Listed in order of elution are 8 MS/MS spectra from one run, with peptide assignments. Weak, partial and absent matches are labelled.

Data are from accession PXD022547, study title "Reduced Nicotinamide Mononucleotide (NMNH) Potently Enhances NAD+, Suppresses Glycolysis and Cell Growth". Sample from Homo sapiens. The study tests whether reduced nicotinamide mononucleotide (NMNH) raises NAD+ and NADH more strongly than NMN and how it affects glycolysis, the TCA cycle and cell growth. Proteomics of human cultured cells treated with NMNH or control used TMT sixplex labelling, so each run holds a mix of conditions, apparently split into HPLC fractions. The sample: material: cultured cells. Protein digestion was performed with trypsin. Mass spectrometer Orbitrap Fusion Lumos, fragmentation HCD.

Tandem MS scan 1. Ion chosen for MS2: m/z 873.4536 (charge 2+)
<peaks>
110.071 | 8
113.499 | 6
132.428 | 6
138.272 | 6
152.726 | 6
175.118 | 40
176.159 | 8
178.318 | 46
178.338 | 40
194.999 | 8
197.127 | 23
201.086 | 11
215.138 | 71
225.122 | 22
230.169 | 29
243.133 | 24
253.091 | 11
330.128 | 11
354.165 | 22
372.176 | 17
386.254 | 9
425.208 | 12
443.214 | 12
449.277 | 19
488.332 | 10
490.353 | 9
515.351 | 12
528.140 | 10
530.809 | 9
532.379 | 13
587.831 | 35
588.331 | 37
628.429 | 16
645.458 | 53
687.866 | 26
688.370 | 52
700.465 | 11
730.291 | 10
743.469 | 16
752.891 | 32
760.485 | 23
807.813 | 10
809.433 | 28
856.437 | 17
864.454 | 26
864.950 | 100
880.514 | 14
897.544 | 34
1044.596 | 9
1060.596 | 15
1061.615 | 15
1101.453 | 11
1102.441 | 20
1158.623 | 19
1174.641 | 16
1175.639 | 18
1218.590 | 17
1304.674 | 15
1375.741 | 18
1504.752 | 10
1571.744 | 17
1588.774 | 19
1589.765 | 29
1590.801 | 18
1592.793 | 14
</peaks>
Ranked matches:
1. ELEAENYHDIK(tmt)R, 99%
Theoretical neutral mass: 1744.8947 Da; Share of listed intensity explained: 57%; Cleavages seen: 10 of 11; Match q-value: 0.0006
Labelled peaks:
110.071  imm(H)
175.118  y1
201.086  int EA
215.138  a2
225.122  b2-H2O
230.169  cleaved tag
243.133  b2
253.091  int HD
330.128  int EAE
354.165  b3-H2O
372.176  b3
425.208  b4-H2O
443.214  b4
515.351  y2-NH3
530.809  y6(2+)
532.379  y2
587.831  y7(2+)
588.331  y7(2+) 13C
628.429  y3-NH3
645.458  y3
687.866  y9(2+)
743.469  y4-NH3
760.485  y4
864.454  p-H2O(2+)
864.950  p-NH3(2+)
880.514  y5-NH3
897.544  y5
1060.596  y6
1101.453  b9
1174.641  y7
1175.639  y7 13C

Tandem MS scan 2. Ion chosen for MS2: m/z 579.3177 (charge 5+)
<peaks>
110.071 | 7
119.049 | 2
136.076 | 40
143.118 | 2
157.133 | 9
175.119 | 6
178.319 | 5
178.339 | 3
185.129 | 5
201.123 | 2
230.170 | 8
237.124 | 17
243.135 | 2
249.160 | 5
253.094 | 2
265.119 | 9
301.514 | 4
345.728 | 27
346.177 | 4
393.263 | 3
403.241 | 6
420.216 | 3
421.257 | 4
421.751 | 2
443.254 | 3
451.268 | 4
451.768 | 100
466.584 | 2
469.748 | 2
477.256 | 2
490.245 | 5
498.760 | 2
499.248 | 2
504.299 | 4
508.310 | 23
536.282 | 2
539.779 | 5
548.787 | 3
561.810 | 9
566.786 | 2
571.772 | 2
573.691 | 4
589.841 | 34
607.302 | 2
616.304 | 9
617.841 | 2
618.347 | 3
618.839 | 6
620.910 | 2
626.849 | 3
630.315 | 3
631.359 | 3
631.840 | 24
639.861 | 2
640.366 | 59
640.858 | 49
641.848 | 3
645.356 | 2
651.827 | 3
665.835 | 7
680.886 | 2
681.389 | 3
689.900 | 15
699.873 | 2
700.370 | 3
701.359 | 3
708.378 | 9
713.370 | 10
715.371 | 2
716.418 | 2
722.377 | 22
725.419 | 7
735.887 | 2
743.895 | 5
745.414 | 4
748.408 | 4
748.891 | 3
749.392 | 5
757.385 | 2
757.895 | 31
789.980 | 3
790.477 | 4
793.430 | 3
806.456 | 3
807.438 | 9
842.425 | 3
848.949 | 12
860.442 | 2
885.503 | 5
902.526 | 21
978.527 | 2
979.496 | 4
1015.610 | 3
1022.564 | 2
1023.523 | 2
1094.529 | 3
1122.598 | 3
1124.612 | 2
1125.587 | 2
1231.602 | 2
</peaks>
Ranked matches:
1. AIVHDNK(tmt)DGTYAVTYIPDK(tmt)TGR, 99%
Theoretical neutral mass: 2891.5547 Da; Share of listed intensity explained: 70%; Cleavages seen: 14 of 21; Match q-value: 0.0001
Labelled peaks:
110.071  imm(H)
136.076  imm(Y)
157.133  a2
175.119  y1
185.129  b2
201.123  int VT
230.170  cleaved tag
237.124  int TY-CO
253.094  int HD
265.119  int TY
301.514  y6(3+)
345.728  y4(2+)
393.263  a4
403.241  y5(2+)
421.257  b4
443.254  y6-NH3(2+)
451.768  y6(2+)
504.299  b7(2+)
508.310  y7(2+)
536.282  b5
561.810  b8(2+)
589.841  y8(2+)
631.359  y9-H2O(2+)
631.840  b10-H2O(2+)
640.366  y9(2+)
681.389  y10-NH3(2+)
689.900  y10(2+)
713.370  b11-H2O(2+)
716.418  y11-H2O(2+)
722.377  b11(2+)
725.419  y11(2+)
748.891  b12-H2O(2+)
749.392  b12-H2O(2+) 13C
757.895  b12(2+)
807.438  b13(2+)
848.949  b14-H2O(2+)
885.503  y6-NH3
902.526  y6
1015.610  y7

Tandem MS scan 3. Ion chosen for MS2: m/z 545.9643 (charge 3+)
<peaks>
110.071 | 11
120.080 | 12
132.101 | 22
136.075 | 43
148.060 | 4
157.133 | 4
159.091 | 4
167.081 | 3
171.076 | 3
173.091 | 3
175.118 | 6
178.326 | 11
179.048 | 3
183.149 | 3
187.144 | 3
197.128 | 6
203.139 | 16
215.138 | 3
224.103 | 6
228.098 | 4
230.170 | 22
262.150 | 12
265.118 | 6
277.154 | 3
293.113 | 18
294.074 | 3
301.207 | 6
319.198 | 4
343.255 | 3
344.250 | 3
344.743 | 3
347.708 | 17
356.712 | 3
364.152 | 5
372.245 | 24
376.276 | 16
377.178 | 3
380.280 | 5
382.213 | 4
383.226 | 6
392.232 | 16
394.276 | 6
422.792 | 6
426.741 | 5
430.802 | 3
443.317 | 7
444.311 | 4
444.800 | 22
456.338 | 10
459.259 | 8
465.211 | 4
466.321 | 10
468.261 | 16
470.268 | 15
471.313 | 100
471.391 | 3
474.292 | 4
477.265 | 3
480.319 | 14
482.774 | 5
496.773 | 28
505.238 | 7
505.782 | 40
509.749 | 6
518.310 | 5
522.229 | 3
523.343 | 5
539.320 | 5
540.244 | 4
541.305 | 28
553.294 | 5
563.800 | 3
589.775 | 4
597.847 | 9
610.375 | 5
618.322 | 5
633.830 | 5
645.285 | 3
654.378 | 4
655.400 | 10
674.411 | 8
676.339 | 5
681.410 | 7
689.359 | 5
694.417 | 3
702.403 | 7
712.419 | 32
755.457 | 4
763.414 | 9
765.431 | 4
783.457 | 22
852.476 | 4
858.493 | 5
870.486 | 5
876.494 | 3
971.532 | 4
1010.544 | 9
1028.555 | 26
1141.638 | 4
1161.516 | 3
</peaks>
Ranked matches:
1. (tmt)-AAVPSGASTGIYEAL, 99%
Theoretical neutral mass: 1634.8718 Da; Share of listed intensity explained: 39%; Cleavages seen: 12 of 14; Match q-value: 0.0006
Labelled peaks:
132.101  y1
136.075  imm(Y)
203.139  y2
230.170  cleaved tag
301.207  b1
344.250  a2
364.152  int YEA
372.245  b2
443.317  a3
471.313  b3
655.400  b5
712.419  b6
755.457  a7
783.457  b7
852.476  b8-H2O
870.486  b8
971.532  b9
1010.544  b10-H2O
1028.555  b10
1141.638  b11

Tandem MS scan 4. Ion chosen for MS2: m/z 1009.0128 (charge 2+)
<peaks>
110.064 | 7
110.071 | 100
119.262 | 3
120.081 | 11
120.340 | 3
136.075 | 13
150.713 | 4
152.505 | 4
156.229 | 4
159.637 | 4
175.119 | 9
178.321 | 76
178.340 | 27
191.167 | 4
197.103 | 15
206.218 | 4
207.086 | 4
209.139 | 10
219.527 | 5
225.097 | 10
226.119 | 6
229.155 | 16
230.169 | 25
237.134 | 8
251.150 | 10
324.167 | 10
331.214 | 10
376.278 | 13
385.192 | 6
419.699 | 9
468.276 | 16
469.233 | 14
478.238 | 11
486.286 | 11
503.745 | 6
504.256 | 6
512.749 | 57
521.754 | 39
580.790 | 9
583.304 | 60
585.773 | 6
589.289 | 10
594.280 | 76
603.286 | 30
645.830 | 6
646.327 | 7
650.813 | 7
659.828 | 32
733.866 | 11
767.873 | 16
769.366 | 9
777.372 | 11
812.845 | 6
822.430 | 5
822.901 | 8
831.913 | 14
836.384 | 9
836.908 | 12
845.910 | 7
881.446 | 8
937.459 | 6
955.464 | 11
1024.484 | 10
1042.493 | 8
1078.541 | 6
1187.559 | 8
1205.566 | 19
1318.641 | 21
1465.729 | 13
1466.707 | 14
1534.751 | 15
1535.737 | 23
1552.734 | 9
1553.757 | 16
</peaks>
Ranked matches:
1. (tmt)-THN(deam)GESVSYLFSHVPL, 99%
Theoretical neutral mass: 2016.0155 Da; Share of listed intensity explained: 64%; Cleavages seen: 11 of 15; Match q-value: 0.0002
Labelled peaks:
110.071  imm(H)
120.081  imm(F)
136.075  imm(Y)
197.103  int SH-CO
207.086  int SH-H2O
209.139  int HV-CO
225.097  int SH
229.155  y2
230.169  cleaved tag
237.134  int HV
324.167  int SHV
331.214  b1
468.276  b2
512.749  b8-H2O(2+)
521.754  b8(2+)
583.304  b3
594.280  b9-H2O(2+)
603.286  b9(2+)
650.813  b10-H2O(2+)
659.828  b10(2+)
767.873  b12-H2O(2+)
769.366  b5
937.459  b7-H2O
955.464  b7
1024.484  b8-H2O
1042.493  b8
1187.559  b9-H2O
1205.566  b9
1318.641  b10
1465.729  b11
1534.751  b12-H2O
1535.737  b12-NH3
1552.734  b12

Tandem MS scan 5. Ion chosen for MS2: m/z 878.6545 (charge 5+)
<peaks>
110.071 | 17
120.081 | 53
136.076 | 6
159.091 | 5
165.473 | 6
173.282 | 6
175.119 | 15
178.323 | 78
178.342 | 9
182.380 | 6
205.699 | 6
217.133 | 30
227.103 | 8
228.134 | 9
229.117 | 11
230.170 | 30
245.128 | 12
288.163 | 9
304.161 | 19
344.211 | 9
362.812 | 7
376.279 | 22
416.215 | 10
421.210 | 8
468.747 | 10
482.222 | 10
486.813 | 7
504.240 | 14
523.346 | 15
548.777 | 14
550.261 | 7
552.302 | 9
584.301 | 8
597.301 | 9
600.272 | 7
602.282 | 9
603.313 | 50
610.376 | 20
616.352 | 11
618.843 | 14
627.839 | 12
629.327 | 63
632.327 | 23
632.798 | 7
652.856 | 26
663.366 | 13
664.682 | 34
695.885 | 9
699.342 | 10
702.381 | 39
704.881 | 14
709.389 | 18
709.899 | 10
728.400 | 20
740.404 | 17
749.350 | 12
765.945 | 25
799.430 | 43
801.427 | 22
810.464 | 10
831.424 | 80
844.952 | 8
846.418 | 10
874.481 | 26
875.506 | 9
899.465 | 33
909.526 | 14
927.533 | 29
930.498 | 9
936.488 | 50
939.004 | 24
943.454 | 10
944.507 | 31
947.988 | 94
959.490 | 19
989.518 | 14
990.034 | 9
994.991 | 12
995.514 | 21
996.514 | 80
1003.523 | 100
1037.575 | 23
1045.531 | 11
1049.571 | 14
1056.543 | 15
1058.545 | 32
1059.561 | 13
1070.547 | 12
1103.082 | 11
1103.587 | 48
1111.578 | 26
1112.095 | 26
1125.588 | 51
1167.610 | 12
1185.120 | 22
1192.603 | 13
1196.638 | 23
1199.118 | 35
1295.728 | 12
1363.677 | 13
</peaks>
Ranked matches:
1. (tmt)-NC(cam)VVELNFGQK(tmt)EEPFFPPPEEFVFIHAVPVEER isolated at M+1, 99%
Theoretical neutral mass: 4387.2393 Da; Share of listed intensity explained: 57%; Cleavages seen: 21 of 32; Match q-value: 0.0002
Labelled peaks:
110.071  imm(H)
120.081  imm(F)
175.119  y1
217.133  int PF-CO
227.103  int EP
228.134  int LN
229.117  int VE
230.170  cleaved tag
245.128  int PF
304.161  y2
344.211  b1
421.210  int PPPE
468.747  y8(2+)
504.240  b2
602.282  int PEEFV
603.313  b3
616.352  int K(tmt)EE
629.327  y5
632.327  y16(3+)
664.682  y17(3+)
702.381  b4
749.350  int PEEFVF
799.430  y7
831.424  b5
874.481  b11(2+)
899.465  y15(2+)
936.488  y8
939.004  b12(2+)
944.507  b6
947.988  y16(2+)
996.514  y17(2+)
1003.523  b13(2+)
1049.571  y9
1058.545  b7
1125.588  b15(2+)
1196.638  y10
1199.118  b16(2+)

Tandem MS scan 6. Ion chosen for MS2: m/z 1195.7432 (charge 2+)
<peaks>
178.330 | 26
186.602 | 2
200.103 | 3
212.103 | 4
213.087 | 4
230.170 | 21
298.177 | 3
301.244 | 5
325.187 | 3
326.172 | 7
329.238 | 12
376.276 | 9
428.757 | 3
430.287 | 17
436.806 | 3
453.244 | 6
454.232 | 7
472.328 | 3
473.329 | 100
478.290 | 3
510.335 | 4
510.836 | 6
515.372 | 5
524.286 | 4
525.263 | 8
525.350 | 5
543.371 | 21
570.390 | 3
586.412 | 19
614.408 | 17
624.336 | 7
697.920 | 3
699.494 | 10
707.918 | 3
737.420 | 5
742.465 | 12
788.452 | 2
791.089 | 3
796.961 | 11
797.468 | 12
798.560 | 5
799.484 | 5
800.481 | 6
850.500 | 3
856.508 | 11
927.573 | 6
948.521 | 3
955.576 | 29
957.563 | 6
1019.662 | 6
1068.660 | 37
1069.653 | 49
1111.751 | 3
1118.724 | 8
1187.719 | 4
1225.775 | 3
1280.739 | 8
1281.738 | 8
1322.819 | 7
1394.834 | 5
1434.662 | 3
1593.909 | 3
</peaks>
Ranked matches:
1. (tmt)-VTIAQGGVLPN(deam)IQAVLLPK(tmt), 98%
Theoretical neutral mass: 2389.4714 Da; Share of listed intensity explained: 64%; Cleavages seen: 16 of 18; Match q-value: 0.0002
Labelled peaks:
200.103  int AQ
213.087  int PN(deam)
230.170  cleaved tag
301.244  a1
326.172  int LPN(deam)
329.238  b1
376.276  y1
430.287  b2
454.232  int PN(deam)IQ
473.329  y2
515.372  a3
525.263  int PN(deam)IQA
543.371  b3
586.412  y3
614.408  b4
624.336  int PN(deam)IQAV
699.494  y4
742.465  b5
798.560  y5
799.484  b6
856.508  b7
955.576  b8
1068.660  b9
1225.775  y9
1280.739  b11
1281.738  b11 13C
1322.819  y10

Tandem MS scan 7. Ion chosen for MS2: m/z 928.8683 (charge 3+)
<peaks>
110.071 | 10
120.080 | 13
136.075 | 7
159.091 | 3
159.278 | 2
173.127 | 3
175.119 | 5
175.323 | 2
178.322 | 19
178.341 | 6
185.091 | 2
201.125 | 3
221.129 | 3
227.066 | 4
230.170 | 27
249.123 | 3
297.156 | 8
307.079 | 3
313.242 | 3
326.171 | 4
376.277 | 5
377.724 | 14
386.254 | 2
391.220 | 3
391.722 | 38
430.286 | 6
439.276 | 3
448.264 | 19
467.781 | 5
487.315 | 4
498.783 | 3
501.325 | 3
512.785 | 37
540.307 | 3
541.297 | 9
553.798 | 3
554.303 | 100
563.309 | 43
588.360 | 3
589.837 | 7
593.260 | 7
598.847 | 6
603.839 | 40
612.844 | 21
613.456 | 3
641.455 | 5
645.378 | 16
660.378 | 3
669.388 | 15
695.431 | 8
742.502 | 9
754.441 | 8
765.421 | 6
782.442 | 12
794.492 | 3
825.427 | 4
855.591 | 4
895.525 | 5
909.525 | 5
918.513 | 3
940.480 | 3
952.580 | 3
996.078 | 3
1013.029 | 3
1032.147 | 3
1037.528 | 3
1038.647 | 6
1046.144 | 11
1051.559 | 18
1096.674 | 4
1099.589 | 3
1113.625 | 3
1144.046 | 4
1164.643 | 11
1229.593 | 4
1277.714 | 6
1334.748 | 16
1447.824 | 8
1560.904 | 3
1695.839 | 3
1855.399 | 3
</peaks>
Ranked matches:
1. (tmt)-SALSGHLETVILGLLK(tmt)TPAQYD, 98%
Theoretical neutral mass: 2783.5839 Da; Share of listed intensity explained: 68%; Cleavages seen: 15 of 21; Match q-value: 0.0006
Labelled peaks:
110.071  imm(H)
136.075  imm(Y)
173.127  int LS-CO
201.125  int LS
230.170  cleaved tag
297.156  int PAQ
391.722  b6(2+)
448.264  b7(2+)
501.325  b3
512.785  b8(2+)
554.303  b9-H2O(2+)
563.309  b9(2+)
588.360  b4
593.260  y5
603.839  b10-H2O(2+)
612.844  b10(2+)
641.455  int GLLK(tmt)
645.378  b5
660.378  b11-H2O(2+)
669.388  b11(2+)
754.441  b13(2+)
782.442  b6
895.525  b7
1046.144  b16(2+)
1051.559  y7
1096.674  b17(2+)
1164.643  y8
1277.714  y9
1334.748  y10
1447.824  y11
1560.904  y12

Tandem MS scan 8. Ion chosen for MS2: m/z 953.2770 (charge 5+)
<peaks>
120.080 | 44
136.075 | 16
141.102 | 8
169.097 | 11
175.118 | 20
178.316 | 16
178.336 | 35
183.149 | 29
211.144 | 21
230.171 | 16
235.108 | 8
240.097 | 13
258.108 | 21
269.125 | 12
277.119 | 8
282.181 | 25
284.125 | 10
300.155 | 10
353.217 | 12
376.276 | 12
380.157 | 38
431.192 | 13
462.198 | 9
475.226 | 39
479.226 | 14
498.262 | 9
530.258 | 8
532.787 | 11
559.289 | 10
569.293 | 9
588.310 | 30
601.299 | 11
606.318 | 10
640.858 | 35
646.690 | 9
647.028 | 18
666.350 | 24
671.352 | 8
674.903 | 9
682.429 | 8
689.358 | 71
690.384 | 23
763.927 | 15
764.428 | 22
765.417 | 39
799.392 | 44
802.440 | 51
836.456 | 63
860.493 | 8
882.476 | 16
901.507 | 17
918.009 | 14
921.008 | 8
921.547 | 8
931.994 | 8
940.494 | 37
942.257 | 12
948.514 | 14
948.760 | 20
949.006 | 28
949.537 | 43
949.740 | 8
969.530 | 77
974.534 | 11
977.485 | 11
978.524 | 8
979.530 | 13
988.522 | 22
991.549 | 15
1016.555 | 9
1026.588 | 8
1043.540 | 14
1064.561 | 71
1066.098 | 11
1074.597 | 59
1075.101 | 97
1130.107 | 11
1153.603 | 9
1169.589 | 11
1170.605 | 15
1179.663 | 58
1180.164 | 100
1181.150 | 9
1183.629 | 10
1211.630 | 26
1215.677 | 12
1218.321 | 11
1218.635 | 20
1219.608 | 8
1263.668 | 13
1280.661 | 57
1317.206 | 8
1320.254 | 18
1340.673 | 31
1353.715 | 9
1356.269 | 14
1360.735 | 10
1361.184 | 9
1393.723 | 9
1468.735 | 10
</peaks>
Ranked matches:
1. (tmt)-LC(cam)YVALDFEQEMATAASSSSLEK(tmt)SYELPD(-h2o)GQVITIGNER, 80%
Labelled peaks:
120.080  imm(F)
136.075  imm(Y)
175.118  y1
230.171  cleaved tag
300.155  int ALD
380.157  int PD(-h2o)GQ
475.226  y4
479.226  int PD(-h2o)GQV
588.310  y5
666.350  b3
671.352  y6-H2O
689.358  y6
765.417  b4
802.440  y7
836.456  b5
901.507  y8
921.547  a6
949.537  b6
988.522  y26(3+)
1064.561  b7
1130.107  y18(2+)
1211.630  b8
1280.661  y12
1340.673  b9
1468.735  b10